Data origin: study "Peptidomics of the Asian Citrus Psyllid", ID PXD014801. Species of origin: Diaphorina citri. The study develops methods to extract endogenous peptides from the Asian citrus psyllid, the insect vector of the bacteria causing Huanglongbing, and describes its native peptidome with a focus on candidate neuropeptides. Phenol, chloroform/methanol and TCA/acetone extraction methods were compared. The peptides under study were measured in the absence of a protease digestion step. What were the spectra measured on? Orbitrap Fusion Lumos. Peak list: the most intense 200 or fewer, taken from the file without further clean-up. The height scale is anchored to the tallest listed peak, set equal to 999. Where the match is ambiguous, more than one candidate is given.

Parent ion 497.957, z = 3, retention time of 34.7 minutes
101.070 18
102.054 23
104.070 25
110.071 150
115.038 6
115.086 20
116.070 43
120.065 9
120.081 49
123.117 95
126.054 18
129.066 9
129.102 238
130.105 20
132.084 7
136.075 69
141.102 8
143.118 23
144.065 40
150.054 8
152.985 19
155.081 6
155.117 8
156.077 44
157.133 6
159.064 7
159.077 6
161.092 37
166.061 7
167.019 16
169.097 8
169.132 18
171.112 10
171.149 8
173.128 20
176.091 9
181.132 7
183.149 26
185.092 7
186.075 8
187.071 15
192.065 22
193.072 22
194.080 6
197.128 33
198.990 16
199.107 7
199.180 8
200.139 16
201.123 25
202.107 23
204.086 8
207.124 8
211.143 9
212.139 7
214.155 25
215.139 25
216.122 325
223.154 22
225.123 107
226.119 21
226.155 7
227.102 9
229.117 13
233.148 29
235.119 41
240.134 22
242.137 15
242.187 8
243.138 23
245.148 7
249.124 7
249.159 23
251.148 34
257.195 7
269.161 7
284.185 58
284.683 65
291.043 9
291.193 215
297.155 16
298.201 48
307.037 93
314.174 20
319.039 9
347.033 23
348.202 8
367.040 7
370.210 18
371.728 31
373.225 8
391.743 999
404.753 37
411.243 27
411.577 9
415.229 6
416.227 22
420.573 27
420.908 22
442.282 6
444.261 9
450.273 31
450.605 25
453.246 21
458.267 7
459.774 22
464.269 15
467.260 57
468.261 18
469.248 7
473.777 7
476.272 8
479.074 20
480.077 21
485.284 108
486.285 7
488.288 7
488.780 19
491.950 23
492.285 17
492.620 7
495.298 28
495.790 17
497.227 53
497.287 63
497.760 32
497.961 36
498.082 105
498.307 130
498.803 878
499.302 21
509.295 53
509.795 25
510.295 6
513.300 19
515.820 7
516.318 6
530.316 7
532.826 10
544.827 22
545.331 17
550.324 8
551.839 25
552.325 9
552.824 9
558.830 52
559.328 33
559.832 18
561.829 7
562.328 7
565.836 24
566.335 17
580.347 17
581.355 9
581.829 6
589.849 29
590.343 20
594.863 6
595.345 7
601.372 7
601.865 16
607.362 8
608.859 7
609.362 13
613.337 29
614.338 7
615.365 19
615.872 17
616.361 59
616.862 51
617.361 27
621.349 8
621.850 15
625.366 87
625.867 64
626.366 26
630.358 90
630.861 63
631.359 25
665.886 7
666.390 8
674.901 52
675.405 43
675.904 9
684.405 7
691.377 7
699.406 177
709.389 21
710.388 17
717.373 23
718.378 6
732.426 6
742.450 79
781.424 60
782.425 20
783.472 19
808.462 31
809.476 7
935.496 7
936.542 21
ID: [+42.0106]-TVANKKVELPHLT (prob. 99%)
Modified residues: acetylation on the N-terminus
Formula: C67H114N18O20
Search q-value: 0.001
Protein: Uncharacterized protein LOC103519425 (LOC103519425, A0A1S3DK96)
Location: 2-14
Observed mass: 1490.849 Da
Order taken from the database: none
Assigned peaks: 102.05 [y1-H2O] | 110.07 [imm H] | 116.07 [a1] | 120.07 [y1] | 144.07 [b1] | 215.14 [a2] | 225.12 [b2-H2O] | 233.15 [y2] | 243.14 [b2] | 314.17 [b3] | 348.20 [internal LPH] | 370.21 [y3] | 450.27 [y12+++] | 450.61 [y12+++ iso1] | 459.77 [y8-H2O++] | 467.26 [y4] | 468.26 [y4 iso1] | 491.95 [precursor-H2O+++] | 492.29 [precursor-H2O+++ iso1] | 492.62 [precursor-H2O+++ iso2] | 513.30 [b9++] | 532.83 [y9++] | 561.83 [b10++] | 562.33 [b10++ iso1] | 580.35 [y5] | 581.36 [y5 iso1] | 589.85 [y10++] | 616.36 [y11-H2O++] | 616.86 [y11-H2O++ iso1] | 617.36 [y11-H2O++ iso2] | 621.35 [b11-H2O++] | 621.85 [b11-NH3++] | 625.37 [y11++] | 625.87 [y11++ iso1] | 626.37 [y11++ iso2] | 630.36 [b11++] | 630.86 [b11++ iso1] | 631.36 [b11++ iso2] | 665.89 [y12-H2O++] | 666.39 [b6-H2O] | 674.90 [y12++] | 675.41 [y12++ iso1] | 675.90 [y12++ iso2] | 684.41 [b6] | 691.38 [y6-H2O] | 709.39 [y6] | 710.39 [y6 iso1] | 783.47 [b7] | 808.46 [y7] | 936.54 [y8]